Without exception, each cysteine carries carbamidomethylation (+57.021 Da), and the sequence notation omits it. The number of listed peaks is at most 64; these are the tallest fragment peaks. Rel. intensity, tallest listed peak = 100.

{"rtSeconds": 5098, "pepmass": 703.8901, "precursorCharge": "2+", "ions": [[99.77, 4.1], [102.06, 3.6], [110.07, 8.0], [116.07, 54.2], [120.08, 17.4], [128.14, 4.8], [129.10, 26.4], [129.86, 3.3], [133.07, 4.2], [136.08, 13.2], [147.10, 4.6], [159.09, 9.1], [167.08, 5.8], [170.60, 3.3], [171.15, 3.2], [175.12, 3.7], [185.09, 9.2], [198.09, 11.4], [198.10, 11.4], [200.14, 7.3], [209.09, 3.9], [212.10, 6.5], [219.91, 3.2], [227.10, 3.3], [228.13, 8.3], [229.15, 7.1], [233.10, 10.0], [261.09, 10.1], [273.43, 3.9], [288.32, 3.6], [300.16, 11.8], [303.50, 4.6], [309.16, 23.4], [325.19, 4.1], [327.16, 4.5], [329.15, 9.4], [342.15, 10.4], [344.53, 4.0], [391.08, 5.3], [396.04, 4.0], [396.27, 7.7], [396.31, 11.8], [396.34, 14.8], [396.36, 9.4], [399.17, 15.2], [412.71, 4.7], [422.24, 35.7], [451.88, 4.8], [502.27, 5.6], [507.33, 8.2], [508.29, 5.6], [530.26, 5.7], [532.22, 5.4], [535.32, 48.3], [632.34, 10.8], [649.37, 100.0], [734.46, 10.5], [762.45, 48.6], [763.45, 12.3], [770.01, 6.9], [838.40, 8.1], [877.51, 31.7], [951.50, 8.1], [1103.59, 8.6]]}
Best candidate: EMVGLPPNLLNLP - 99%
Chemical formula: C64H107N15O18S; Precursor mass error: +1.2 ppm; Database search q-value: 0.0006; From protein: Short chain dehydrogenase,putative (A0A3Q0KIE2); Residues: 310-322; Species: Schistosoma mansoni; Measured neutral mass: 1405.766 Da; Stretches of unproven order: E1-M2, V3-L5, P6-N8, L10-N11
Assignments: 102.06 a1+, 116.07 y1+, 229.15 y2+, 233.10 a2+, 261.09 b2+, 309.16 int PPN, 325.19 y3-H2O+, 342.15 b3-H2O+, 399.17 b4-H2O+, 422.24 int LPPN, 502.27 a5+, 530.26 b5+, 535.32 int PPNLL, 649.37 int PPNLLN, 838.40 b8+, 877.51 y8+, 951.50 b9+

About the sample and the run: Species of origin: Schistosoma mansoni. Sample details: material: esophageal fragment; time: adult, 45 days after mouse infection. Protein cleavage by trypsin.